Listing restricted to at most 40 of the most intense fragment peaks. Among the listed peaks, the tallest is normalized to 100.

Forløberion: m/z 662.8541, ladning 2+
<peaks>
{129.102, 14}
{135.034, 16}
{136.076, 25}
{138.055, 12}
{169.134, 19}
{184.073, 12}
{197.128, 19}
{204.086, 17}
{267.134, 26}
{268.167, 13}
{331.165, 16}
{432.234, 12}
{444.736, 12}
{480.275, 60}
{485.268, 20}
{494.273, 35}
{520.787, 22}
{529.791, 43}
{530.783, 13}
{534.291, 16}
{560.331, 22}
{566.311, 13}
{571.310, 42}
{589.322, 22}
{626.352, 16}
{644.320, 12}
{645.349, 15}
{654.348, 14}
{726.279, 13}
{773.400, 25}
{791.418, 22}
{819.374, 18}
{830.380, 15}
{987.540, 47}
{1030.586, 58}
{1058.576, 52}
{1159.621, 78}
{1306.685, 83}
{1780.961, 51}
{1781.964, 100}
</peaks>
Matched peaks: 267.134 [y2]; 534.291 [y5]; 432.234 [b3]; 560.331 [b4]; 791.418 [b7]; 444.736 [b8++]; 987.540 [b9]; 494.273 [b9++]; 1058.576 [b10]; 529.791 [b10++]; 1159.621 [b11]; 773.400 [b7-H2O]; 485.268 [b9-H2O++]; 520.787 [b10-H2O++]; 571.310 [b11-H2O++]; 1030.586 [a10]; 654.348 [parent-NH3++]; 169.134 [internal PV-CO]; 197.128 [internal PV]; 268.167 [internal PVA]
Peptide matches: {"RQFKSGSPVATF": 0.99}
Modified residues: none
Calculated monoisotopic mass: 1323.6935 Da
Precursor mass error: +0.1 ppm
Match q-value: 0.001
Order not shown by the fragments: R1-F3, S5-S7

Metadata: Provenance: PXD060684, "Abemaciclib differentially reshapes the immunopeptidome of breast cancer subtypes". The origin of the sample is Homo sapiens. The sample: strain: CAMA-1; material: cell line; health: breast adenocarcinoma (HR+); treatment: abemaciclib. These are peptides measured without any protease digest. Tandem mass spectra were obtained on LTQ FT.